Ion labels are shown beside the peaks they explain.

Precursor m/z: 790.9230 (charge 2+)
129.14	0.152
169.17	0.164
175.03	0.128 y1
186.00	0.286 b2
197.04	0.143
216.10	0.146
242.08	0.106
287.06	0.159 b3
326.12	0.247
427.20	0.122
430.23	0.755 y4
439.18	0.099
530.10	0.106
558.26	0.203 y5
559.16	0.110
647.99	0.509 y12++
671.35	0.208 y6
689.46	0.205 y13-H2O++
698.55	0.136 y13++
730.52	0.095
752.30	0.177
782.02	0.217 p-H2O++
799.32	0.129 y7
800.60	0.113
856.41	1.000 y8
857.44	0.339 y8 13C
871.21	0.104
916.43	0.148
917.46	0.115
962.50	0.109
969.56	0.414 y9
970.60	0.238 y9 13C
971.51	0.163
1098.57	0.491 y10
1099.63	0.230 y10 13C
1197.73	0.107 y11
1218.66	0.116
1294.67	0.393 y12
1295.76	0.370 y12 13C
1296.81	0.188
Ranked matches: {"ANTPVEIGQLQPASR": 0.99}
Modifications: none | Chemical formula: C67H113N21O23 | Mass error: -0.2 ppm | Intensity explained: 71% | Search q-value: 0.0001 | Species: Mus musculus | Precursor neutral mass: 1579.831 Da

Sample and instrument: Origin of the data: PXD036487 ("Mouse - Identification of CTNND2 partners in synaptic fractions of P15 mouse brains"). Sample source (organism): Mus musculus. Experimental condition: strain: Swiss; material: brain synaptic membrane fraction; time: postnatal day 15. The digestion used trypsin. How were the spectra acquired? On Orbitrap Fusion, using HCD. Fragment tolerance: 0.5 m/z.